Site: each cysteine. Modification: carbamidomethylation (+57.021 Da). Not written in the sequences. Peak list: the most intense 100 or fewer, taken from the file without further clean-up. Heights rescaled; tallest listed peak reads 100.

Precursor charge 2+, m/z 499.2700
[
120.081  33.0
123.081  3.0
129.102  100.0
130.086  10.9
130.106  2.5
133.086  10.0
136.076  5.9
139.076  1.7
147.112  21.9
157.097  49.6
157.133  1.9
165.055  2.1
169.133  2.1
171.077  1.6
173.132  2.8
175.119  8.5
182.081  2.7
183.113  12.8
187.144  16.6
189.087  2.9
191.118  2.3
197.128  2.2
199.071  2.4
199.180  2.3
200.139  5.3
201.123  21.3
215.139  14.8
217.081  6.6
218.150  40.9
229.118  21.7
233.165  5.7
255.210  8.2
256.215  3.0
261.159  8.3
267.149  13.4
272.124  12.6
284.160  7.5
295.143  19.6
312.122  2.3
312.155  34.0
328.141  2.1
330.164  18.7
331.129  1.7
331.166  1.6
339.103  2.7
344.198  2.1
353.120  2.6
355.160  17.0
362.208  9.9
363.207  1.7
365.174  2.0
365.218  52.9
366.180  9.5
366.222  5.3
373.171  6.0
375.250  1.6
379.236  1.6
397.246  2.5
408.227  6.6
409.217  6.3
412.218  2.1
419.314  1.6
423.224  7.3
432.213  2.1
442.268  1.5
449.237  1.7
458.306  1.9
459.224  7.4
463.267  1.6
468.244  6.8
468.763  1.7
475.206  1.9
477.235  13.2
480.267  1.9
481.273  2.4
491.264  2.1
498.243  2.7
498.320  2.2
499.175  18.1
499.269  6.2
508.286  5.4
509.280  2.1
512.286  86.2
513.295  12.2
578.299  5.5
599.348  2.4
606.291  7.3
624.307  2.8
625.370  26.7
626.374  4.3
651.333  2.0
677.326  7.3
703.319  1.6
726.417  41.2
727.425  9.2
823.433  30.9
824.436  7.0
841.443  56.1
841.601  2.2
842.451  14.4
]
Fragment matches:
ion	m/z
y1 +K	147.112
y2 +A	218.150
y3 +F	365.218
y4 +F	512.286
y5 +I	625.370
y6 +T	726.417
y7 +D	841.443
b1 +(+43.01)-L	157.097
b2 +D	272.124
b3 +T	373.171
y1-17	130.086
y2-18	200.139
y2-17	201.123
y7-18	823.433
y7-18^2	412.218
b3-18	355.160
b4-18	468.244
a1	129.102
prec^2	499.269
TI-28 internal	187.144
DT-28 internal	189.087
TI-18 internal	197.128
DT-18 internal	199.071
TI internal	215.139
DT internal	217.081
IF-28 internal	233.165
IF internal	261.159
FF-28 internal	267.149
FF internal	295.143
DTI-18 internal	312.155
DTI internal	330.164
TIF-18 internal	344.198
TIF internal	362.208
FFA internal	366.180
IFF internal	408.227
DTIF internal	477.235
imm. F	120.081
a1 isotope	130.106
DTI internal isotope	331.166
TIF internal isotope	363.207
y3 isotope	366.222
y5 isotope	626.374
y6 isotope	727.425
y7-18 isotope	824.436
y7 isotope	842.451
Top candidate: (+43.01)-LDTIFFAK [99%]
Formula: C48H72N10O13 | Theoretical neutral mass: 996.5280 Da | Share of listed intensity explained: 79% | From protein: Ubiquitin carboxyl-terminal hydrolase isozyme L5 (UCHL5, Q9Y5K5) | Precursor neutral mass: 996.525 Da

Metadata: The sample was taken from Homo sapiens. Recorded for this sample: run type: fraction series; strain: HEK293; material: cells; dose: 250 µg peptide; fraction: 01. The proteins were cleaved with trypsin. Fragment ions were generated by HCD.